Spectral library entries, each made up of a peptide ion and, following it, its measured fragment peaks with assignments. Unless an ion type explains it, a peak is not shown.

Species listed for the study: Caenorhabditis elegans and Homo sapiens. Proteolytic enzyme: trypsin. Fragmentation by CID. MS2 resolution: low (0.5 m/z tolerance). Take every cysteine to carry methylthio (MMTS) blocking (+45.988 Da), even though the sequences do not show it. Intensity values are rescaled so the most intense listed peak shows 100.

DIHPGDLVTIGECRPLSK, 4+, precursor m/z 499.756
201.1  2 "a_2"
384.0  21 "y_10+++"
424.4  27 "b_8++"
463.2  11 "b_4"
468.4  41 "y_8++"
524.6  9 "y_9++"
531.3  3 "b_10++"
575.5  100 "y_10++"
625.1  9 "y_11++"
635.3  3 "b_6"
748.3  15 "b_7"
847.3  5 "b_8"
848.4  2 "b_8 iso1"
Confidence: 99%